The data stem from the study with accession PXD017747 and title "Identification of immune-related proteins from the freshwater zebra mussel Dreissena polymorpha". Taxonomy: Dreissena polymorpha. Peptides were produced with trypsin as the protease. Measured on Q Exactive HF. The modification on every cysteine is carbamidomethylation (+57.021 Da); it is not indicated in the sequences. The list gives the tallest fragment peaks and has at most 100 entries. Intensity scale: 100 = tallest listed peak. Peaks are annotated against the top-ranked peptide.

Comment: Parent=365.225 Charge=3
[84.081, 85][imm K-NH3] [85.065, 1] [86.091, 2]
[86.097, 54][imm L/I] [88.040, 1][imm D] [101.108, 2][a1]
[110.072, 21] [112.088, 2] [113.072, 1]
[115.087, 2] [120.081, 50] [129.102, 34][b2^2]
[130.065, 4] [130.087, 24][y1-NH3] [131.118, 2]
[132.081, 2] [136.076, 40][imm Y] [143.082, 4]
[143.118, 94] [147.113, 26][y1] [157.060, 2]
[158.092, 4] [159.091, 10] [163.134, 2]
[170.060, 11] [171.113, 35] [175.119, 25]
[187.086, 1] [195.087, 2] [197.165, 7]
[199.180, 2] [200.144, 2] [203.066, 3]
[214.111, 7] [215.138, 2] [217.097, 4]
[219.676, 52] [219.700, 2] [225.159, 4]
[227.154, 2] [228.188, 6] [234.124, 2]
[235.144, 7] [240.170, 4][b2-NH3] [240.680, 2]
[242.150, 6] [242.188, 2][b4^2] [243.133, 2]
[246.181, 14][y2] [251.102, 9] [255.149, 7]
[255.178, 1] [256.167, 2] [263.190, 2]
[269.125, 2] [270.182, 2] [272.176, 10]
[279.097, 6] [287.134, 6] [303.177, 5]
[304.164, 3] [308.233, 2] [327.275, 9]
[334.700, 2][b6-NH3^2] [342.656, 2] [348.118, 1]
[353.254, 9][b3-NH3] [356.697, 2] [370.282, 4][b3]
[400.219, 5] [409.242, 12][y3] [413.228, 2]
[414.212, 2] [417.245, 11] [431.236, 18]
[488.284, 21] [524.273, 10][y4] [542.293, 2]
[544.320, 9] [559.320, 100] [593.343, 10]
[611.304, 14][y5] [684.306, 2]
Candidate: KKLISDYVK - 0.99
Mods: none | Monoisotopic mass: 1092.6543 Da | Cleavages seen: 7 of 8 | From protein: Uncharacterized protein (DPMN_145644, A0A9D4J1D9) | Protein positions: 195-203 | Organism: Dreissena polymorpha | Measured neutral mass: 1092.653 Da